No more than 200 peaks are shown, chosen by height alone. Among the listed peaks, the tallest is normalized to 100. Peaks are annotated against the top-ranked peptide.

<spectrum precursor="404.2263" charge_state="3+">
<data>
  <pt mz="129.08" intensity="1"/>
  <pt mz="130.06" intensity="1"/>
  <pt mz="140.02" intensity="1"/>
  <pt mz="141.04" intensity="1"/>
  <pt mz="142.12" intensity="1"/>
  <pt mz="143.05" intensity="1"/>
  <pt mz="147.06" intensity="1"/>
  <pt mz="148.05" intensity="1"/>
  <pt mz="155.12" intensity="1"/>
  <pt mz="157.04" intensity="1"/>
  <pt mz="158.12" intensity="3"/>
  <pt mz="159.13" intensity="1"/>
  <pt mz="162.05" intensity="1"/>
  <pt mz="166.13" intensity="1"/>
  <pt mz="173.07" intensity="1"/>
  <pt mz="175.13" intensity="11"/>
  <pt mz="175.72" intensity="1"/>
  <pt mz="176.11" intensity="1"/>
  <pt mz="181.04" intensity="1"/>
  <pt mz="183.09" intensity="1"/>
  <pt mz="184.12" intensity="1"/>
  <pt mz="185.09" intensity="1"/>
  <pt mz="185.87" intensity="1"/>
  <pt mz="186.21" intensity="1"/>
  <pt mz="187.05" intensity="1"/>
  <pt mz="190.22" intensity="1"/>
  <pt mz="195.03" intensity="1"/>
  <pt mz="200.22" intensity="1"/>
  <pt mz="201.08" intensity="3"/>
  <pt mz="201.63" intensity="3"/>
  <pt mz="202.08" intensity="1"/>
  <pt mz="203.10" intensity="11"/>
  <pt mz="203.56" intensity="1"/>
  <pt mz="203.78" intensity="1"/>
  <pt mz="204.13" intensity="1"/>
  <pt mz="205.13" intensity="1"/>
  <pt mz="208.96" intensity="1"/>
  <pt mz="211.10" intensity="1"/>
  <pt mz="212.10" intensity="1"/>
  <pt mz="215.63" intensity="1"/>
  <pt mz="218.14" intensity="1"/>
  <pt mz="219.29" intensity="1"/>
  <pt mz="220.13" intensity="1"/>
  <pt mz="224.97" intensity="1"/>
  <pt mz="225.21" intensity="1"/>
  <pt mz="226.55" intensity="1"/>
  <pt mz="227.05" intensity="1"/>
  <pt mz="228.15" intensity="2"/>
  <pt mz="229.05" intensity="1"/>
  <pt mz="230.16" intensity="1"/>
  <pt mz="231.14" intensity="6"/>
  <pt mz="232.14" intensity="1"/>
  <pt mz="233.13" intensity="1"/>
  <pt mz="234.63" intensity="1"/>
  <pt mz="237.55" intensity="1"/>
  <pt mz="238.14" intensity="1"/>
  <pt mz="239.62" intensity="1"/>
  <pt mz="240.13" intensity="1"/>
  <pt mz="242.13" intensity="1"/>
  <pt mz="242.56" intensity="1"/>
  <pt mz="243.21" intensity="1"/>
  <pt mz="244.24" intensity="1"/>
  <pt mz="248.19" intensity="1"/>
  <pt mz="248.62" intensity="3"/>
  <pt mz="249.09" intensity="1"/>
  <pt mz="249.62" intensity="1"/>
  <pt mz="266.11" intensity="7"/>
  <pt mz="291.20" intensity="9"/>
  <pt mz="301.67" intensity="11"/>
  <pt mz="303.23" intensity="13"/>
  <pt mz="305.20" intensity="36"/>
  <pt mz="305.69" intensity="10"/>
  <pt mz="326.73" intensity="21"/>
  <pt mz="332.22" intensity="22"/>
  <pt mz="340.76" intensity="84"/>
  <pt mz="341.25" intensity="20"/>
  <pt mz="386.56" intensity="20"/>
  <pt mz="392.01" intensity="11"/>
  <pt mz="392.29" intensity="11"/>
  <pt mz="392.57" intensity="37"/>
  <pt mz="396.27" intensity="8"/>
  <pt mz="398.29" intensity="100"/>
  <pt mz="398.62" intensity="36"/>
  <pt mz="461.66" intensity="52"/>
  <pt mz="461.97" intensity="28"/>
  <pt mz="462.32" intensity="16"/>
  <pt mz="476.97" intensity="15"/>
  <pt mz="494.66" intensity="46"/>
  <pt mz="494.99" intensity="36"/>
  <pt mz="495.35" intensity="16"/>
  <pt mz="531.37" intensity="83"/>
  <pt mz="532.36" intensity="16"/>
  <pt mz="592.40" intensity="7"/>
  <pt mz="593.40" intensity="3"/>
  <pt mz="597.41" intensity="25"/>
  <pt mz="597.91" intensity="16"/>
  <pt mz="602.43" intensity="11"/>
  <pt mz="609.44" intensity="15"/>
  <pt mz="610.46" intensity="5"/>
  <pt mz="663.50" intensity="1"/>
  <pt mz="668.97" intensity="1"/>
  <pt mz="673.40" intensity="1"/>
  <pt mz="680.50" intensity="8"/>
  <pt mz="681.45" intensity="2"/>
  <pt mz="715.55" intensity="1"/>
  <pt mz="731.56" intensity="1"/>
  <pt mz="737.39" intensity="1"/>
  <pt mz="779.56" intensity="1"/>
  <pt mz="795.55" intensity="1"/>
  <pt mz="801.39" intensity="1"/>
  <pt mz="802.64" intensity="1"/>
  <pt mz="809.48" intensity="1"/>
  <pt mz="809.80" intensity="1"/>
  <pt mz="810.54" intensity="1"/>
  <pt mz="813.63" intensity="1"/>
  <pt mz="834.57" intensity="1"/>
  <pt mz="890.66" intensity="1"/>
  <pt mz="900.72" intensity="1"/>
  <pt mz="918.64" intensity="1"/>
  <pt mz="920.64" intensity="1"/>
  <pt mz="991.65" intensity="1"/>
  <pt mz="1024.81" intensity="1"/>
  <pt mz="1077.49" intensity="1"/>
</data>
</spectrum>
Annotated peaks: y(1) +R at 175.13; y(2) +Q at 303.23; y(3)++ +V at 201.63; y(4) +E at 531.37; y(4)++ at 266.11; y(5) +A at 602.43; y(5)++ at 301.67; b(4)++ at 248.62; b(5) +L at 609.44; b(5)++ at 305.20; b(6) +A at 680.50; b(6)++ at 340.76; y(1)-NH3 at 158.12; b(5)-NH3 at 592.40; b(7)-H2O++ at 396.27; parent-H2O+++ at 398.29; y(4) isotope at 532.36; b(5)-NH3 isotope at 593.40; b(5) isotope at 610.46; b(6) isotope at 681.45
Sequences that fit:
1) QRPNLAEVQR - 99%
Modified residues: none
Formula: C50H87N19O16
Theoretical neutral mass: 1209.6578 Da
Precursor mass error: -0.6 ppm
Bonds covered: 6 of 9
Source protein: Glutamyl-tRNA(Gln) amidotransferase subunit A (gatA, A0A1E7YS49)
Residues: 481-490
Taxon: Acidithiobacillus caldus

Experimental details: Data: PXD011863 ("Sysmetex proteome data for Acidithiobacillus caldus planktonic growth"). Taxon: Acidithiobacillus caldus. Part of a biomining project studying planktonic and mineral-attached (biofilm) cells of acidophilic bacteria during chalcopyrite bioleaching, alone or in combinations and inoculation orders. This dataset holds proteomes of planktonic Acidithiobacillus caldus cells. Experimental condition: material: planktonic cells. The protease here was trypsin. Instrument for these spectra: LTQ Orbitrap Elite. Fragment tolerance: 0.5 m/z.